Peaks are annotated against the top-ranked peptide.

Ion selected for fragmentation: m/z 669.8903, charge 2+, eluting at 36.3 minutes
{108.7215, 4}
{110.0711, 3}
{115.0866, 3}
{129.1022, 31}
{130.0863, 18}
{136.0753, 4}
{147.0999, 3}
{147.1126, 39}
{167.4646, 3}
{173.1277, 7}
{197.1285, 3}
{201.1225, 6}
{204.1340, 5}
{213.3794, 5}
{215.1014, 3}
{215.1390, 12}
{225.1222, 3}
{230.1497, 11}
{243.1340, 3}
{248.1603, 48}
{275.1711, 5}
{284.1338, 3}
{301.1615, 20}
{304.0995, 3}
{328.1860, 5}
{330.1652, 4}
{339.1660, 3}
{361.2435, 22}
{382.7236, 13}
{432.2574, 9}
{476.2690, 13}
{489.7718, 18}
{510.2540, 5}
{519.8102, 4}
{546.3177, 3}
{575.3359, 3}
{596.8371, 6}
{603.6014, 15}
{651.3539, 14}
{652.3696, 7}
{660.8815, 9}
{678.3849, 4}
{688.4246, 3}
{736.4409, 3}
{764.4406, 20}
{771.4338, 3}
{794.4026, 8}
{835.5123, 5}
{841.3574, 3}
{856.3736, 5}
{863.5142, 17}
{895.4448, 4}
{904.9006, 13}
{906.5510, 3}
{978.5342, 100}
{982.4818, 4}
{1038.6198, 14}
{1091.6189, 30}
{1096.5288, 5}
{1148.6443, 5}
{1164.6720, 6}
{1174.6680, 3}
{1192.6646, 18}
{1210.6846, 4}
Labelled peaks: 147.1126 (y1) | 248.1603 (y2) | 361.2435 (y3) | 476.2690 (y4) | 575.3359 (y5) | 688.4246 (y6) | 1038.6198 (y10) | 519.8102 (y10(2+)) | 301.1615 (b3) | 651.3539 (b7) | 764.4406 (b8) | 382.7236 (b8(2+)) | 863.5142 (b9) | 432.2574 (b9(2+)) | 978.5342 (b10) | 489.7718 (b10(2+)) | 1091.6189 (b11) | 546.3177 (b11(2+)) | 1192.6646 (b12) | 596.8371 (b12(2+)) | 129.1022 (y1-H2O) | 130.0863 (y1-NH3) | 230.1497 (y2-H2O) | 284.1338 (b3-NH3) | 736.4409 (a8) | 835.5123 (a9) | 1164.6720 (a12) | 660.8815 (precursor-H2O(2+)) | 197.1285 (internal PV) | 215.1014 (internal VD) | 215.1390 (internal IT) | 328.1860 (internal LVD) | 330.1652 (internal DIT)
Best match: SGRPGPVLVDITK
Match probability: 99%
Other candidates: none
Molecular formula: C59H103N17O18
Calculated mass: 1337.7667 Da
Precursor error: -0.5 ppm
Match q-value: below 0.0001
Further peaks fit a co-eluting peptide: ELNSTGQVTFDK, charge 2, m/z 669.83; its peaks: 243.1340 (b2) | 510.2540 (y4) | 794.4026 (y7) | 895.4448 (y8) | 982.4818 (y9) | 1096.5288 (y10)

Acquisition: The sample under study is from Maribacter sp. MAR_2009_72. Sample details: strain: MAR_2009_72 (DSM 29384); material: cells; medium: HaHa_100V with 0.3 g/L casamino acids; treatment: galactose; dose: 2 g/L; time: harvest at OD600 0.25. The sample was digested using trypsin. Spectra from Q Exactive HF, fragmentation method HCD.